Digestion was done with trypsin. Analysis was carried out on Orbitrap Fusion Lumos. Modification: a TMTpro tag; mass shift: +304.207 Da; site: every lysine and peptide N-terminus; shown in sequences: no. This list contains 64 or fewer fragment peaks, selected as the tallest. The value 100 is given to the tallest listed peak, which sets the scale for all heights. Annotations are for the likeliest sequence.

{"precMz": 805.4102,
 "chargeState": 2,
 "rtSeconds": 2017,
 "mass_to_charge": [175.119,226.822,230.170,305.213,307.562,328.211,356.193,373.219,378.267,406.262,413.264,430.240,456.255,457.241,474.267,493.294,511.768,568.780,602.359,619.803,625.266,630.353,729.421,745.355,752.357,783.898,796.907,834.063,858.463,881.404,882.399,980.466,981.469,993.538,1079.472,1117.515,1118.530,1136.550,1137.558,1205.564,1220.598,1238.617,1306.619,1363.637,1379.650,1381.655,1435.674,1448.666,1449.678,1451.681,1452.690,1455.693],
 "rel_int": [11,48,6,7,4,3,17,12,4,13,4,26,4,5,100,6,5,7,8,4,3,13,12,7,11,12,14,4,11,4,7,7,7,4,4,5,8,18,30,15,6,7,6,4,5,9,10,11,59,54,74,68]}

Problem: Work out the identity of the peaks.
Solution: 175.12: y1 +R, 373.22: y3 +PT, 474.27: y4 +T, 752.36: y6 +YD, 881.40: y7 +E, 980.47: y8 +V, 406.26: b1 +T, 493.29: b2 +S, 630.35: b3 +H, 729.42: b4 +V, 858.46: b5 +E, 1136.55: b7 +YD, 568.78: b7++, 356.19: y3-NH3, 456.26: y4-H2O, 457.24: y4-NH3, 378.27: a1, 602.36: a3, 305.21: tag ion, 981.47: y8 iso1

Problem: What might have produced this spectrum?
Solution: TSHVEYDTPTR
ID confidence: 99%